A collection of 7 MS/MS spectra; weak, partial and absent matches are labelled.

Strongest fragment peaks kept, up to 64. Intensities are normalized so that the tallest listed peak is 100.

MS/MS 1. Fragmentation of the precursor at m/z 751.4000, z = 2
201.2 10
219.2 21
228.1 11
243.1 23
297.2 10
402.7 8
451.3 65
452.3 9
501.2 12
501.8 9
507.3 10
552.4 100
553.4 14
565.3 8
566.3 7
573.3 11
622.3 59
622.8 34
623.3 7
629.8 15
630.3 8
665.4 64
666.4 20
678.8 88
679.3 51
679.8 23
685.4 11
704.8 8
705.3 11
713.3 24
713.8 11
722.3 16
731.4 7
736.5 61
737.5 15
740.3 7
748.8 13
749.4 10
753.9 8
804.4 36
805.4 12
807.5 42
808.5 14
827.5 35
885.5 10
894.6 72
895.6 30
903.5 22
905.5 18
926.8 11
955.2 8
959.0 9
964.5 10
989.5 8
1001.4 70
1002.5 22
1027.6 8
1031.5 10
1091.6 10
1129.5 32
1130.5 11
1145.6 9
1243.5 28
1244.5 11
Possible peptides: no confident match

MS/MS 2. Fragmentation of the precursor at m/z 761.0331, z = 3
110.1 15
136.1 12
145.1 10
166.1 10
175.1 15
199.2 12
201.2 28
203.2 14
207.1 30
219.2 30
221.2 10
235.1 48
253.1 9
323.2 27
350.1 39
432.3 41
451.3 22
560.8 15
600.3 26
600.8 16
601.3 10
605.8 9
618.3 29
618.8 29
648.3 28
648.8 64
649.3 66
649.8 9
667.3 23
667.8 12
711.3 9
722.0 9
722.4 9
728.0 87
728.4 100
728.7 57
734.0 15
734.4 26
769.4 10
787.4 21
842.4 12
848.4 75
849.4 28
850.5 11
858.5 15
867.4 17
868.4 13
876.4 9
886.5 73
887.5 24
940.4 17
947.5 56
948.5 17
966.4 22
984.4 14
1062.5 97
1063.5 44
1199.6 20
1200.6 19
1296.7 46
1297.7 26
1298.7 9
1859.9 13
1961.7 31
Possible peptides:
1) [iTRAQ8plex]-TY[Phospho]S[Phospho]APAYDVK[iTRAQ8plex]ELR - low, 40%
2) [iTRAQ8plex]-T[Phospho]Y[Phospho]SAPAYDVK[iTRAQ8plex]ELR - very low, 25%
3) [iTRAQ8plex]-T[Phospho]YS[Phospho]APAYDVK[iTRAQ8plex]ELR - very low, 20%
Assignments (first sequence):
136.1 → imm. Y
175.1 → y1
560.8 → b7-H3PO4++
600.8 → b7-H2O++
618.3 → b8-H3PO4++
649.3 → y8++
667.3 → b8++
667.8 → b9-H3PO4++
728.4 → parent-H3PO4+++
849.4 → y4
850.5 → y4 isotope
886.5 → b5-H3PO4
887.5 → b5-H3PO4 isotope
984.4 → b5

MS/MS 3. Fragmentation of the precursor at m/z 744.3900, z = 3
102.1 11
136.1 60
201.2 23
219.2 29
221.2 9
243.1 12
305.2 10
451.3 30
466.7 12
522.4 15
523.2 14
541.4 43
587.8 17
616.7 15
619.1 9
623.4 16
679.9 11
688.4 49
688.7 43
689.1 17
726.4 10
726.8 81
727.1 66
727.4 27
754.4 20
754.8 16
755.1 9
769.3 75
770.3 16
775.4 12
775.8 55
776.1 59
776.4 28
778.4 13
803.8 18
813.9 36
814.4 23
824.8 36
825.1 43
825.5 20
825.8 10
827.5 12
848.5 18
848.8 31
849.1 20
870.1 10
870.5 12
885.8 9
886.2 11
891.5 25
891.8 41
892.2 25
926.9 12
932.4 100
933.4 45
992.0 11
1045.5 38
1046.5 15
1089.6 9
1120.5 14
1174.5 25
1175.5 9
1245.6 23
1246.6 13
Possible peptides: no confident match

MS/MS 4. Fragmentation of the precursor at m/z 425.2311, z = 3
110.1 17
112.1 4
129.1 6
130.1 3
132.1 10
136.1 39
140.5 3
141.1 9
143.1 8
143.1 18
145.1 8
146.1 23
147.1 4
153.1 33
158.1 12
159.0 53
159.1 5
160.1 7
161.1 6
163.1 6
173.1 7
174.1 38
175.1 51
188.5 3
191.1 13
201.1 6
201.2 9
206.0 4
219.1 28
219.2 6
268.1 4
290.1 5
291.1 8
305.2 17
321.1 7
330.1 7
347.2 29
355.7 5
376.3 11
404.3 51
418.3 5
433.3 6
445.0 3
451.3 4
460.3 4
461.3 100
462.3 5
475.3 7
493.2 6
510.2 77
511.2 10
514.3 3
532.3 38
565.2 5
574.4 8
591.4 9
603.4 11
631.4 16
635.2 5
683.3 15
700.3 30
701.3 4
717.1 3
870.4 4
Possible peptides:
1) [iTRAQ8plex]-P[Oxidation]GQPLGNDR - very high, 99%
Mods: an iTRAQ 8-plex tag on the N-terminus and oxidation on P1
Assignments:
158.1 → y1-NH3
175.1 → y1
290.1 → y2
404.3 → y3
418.3 → b1
461.3 → y4
462.3 → y4 isotope
475.3 → b2
574.4 → y5
603.4 → b3
700.3 → b4
701.3 → b4 isotope

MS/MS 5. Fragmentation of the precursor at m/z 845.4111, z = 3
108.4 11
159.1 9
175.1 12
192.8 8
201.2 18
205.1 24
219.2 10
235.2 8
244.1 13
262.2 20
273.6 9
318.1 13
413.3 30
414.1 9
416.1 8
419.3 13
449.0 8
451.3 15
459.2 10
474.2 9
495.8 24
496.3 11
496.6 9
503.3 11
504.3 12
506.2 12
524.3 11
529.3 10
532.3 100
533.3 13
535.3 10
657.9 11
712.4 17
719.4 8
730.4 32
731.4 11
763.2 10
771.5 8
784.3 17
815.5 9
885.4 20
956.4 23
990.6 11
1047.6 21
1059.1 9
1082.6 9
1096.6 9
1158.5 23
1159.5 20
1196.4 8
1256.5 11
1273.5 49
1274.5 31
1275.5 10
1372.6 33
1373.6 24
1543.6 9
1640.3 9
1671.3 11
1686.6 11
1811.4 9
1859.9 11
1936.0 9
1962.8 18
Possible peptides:
1) [iTRAQ8plex]-VEPM[Oxidation]GT[Phospho]FVDVK[iTRAQ8plex]TLNIS[Phospho] - low, 50%
2) [iTRAQ8plex]-VEPM[Oxidation]GT[Phospho]FVDVK[iTRAQ8plex]T[Phospho]LNIS - low, 45%
Assignments (first sequence):
956.4 → b12-H3PO4++
1158.5 → y7
1159.5 → y7 isotope
1256.5 → y8-NH3
1273.5 → y8
1274.5 → y8 isotope
1372.6 → y9
1373.6 → y9 isotope

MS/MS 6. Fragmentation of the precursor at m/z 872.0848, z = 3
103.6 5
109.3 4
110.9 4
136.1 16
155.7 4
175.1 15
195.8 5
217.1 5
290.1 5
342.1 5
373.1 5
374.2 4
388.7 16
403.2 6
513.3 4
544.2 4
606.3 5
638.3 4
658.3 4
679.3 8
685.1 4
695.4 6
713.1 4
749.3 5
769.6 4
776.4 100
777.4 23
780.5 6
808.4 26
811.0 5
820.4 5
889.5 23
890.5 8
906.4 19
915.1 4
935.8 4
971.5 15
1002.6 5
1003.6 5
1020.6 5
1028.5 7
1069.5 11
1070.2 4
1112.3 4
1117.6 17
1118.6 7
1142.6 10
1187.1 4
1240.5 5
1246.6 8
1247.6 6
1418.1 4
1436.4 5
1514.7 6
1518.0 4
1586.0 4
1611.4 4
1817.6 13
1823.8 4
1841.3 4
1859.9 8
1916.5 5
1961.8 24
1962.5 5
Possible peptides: unidentified

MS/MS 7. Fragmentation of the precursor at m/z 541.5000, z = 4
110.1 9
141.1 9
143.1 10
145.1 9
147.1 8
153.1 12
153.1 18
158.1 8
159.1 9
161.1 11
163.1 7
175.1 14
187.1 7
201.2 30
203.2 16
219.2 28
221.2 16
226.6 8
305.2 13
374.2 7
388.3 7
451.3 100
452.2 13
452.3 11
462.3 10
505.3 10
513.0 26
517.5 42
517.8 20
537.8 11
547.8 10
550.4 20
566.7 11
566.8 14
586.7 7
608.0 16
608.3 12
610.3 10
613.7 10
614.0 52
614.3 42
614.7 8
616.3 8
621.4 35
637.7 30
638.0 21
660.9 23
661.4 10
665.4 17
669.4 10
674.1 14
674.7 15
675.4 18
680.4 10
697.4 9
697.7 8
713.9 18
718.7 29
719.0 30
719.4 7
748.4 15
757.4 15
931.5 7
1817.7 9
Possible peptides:
1) [iTRAQ8plex]-PT[Phospho]METRSES[Phospho]NDK[iTRAQ8plex] - low, 40%
2) [iTRAQ8plex]-PT[Phospho]METRS[Phospho]ESNDK[iTRAQ8plex] - very low, 35%
3) [iTRAQ8plex]-PT[Phospho]MET[Phospho]RSESNDK[iTRAQ8plex] - very low, 5%
4) [iTRAQ8plex]-PTMET[Phospho]RSES[Phospho]NDK[iTRAQ8plex] - very low, 5%
Assignments (first sequence):
226.6 → y1++
374.2 → a1
451.3 → y1
452.2 → y1 isotope
610.3 → y7++ or b8-H3PO4++
616.3 → b3-H3PO4
660.9 → y8++
680.4 → y3

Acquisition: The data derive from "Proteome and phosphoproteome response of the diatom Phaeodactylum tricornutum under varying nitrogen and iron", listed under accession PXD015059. The sample was prepared from Phaeodactylum tricornutum. Run on LTQ Orbitrap Velos. MS2 resolution: low (0.5 m/z tolerance).